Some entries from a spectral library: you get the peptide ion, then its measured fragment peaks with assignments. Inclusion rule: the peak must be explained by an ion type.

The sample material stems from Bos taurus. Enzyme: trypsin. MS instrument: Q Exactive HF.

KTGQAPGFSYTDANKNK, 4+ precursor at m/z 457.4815
129.102 : 100 "y1-H2O"
130.086 : 54 "y1-NH3"
136.076 : 60 "Imm-Y"
147.113 : 82 "y1"
155.081 : 53 "int. PG"
226.118 : 21 "int. APG"
312.155 : 18 "b7-NH3²⁺"
345.179 : 21 "y6²⁺"
398.202 : 29 "b4-NH3"
415.227 : 53 "b4"
447.883 : 53 "y12³⁺"
468.254 : 27 "b5-H2O"
477.237 : 31 "y8²⁺"
486.268 : 94 "b5"
520.754 : 44 "y9²⁺"
574.328 : 40 "y5"
622.799 : 38 "y11²⁺"
640.338 : 21 "b7"
671.325 : 47 "y12²⁺"
689.358 : 25 "y6"
790.402 : 60 "y7"
Confidence in the match: 0.99

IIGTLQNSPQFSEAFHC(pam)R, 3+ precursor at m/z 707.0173
175.118 : 9 "y1"
199.180 : 100 "a2"
226.119 : 13 "int. PQ"
227.175 : 33 "b2"
242.150 : 15 "int. LQ"
243.110 : 7 "int. QN"
254.149 : 21 "int. IGT-H2O"
272.160 : 9 "int. IGT"
284.196 : 8 "b3"
330.140 : 5 "int. QNS"
349.165 : 22 "y2"
352.667 : 4 "y5²⁺"
356.192 : 3 "int. LQN"
357.250 : 4 "a4"
367.235 : 11 "b4-H2O"
373.187 : 4 "int. PQF"
385.244 : 9 "b4"
400.219 : 4 "int. GTLQ"
460.706 : 3 "y7²⁺"
480.316 : 3 "b5-H2O"
486.224 : 28 "y3"
534.237 : 3 "y8²⁺"
589.758 : 4 "y9-NH3²⁺"
633.292 : 21 "y4"
646.795 : 37 "y10²⁺"
681.308 : 4 "y11-H2O²⁺"
690.309 : 16 "y11²⁺"
704.329 : 23 "y5"
738.323 : 4 "y12-H2O²⁺"
738.819 : 5 "y12-NH3²⁺"
747.332 : 19 "y12²⁺"
802.356 : 12 "y13-H2O²⁺"
802.851 : 27 "y13-NH3²⁺"
811.362 : 9 "y13²⁺"
833.371 : 16 "y6"
859.398 : 4 "y14-NH3²⁺"
867.904 : 11 "y14²⁺"
920.401 : 35 "y7"
937.938 : 8 "y16-H2O²⁺"
938.429 : 16 "y16-NH3²⁺"
946.941 : 26 "y16²⁺"
1067.472 : 31 "y8"
1178.497 : 4 "y9-NH3"
1195.527 : 7 "y9"
1292.583 : 61 "y10"
1379.613 : 14 "y11"
1493.661 : 13 "y12"
Confidence in the match: 0.99